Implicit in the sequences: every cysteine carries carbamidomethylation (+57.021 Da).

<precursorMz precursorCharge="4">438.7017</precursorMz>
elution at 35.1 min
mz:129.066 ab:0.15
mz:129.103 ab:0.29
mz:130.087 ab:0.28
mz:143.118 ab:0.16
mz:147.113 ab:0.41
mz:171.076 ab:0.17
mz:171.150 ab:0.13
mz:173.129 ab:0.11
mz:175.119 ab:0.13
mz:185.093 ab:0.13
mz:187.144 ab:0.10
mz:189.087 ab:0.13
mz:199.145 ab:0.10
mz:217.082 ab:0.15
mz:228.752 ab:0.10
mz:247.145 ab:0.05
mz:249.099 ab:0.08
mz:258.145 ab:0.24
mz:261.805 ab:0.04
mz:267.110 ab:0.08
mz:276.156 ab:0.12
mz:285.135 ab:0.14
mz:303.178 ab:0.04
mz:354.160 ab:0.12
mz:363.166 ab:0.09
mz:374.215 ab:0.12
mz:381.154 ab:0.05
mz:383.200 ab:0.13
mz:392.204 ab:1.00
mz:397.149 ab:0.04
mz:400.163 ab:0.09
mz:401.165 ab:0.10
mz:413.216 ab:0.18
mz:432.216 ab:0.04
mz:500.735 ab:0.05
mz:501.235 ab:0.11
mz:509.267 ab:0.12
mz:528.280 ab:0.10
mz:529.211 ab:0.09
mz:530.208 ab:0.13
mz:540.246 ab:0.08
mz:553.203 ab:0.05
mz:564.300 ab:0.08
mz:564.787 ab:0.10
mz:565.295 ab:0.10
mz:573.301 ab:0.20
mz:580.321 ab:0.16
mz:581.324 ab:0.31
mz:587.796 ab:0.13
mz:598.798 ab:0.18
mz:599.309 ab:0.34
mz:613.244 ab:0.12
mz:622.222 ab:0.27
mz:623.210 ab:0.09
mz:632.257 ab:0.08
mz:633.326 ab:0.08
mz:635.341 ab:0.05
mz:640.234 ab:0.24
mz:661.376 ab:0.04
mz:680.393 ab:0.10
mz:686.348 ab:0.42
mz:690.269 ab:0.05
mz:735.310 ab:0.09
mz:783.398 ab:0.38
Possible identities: {"DQHN[Deamidated]GSLTDPSSVHEK": 0.90}
Formula: C71H110N22O30
Mass error: +1.1 ppm
Share of listed intensity explained: 52%
Precursor neutral mass: 1750.778 Da
Residues the ladder does not order: D1-H3, N4-G5, L7-D9, S11-V13
Fragment annotation:
129.103	y1-H2O
130.087	y1-NH3
147.113	y1
185.093	int(PS)
189.087	int(TD-CO)
217.082	int(TD)
249.099	int(HE-H2O)
258.145	y2-H2O
261.805	y7+++
267.110	int(HE)
276.156	y2
381.154	b3
383.200	y7-H2O++
392.204	y7++
397.149	int(HN[Deamidated]GS)
401.165	int(TDPS)
413.216	y3
553.203	b5
622.222	b6-H2O
623.210	b6-NH3
640.234	b6
686.348	y6
735.310	b7-H2O
783.398	y7

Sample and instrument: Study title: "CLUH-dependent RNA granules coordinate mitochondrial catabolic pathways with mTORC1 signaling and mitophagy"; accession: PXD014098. Source organism: Mus musculus. Sample conditions: material: primary hepatocytes; genotype: liver-specific Cluh knockout. Cleaved with trypsin. The fragmentation method was HCD, and the measurements were made on Q Exactive.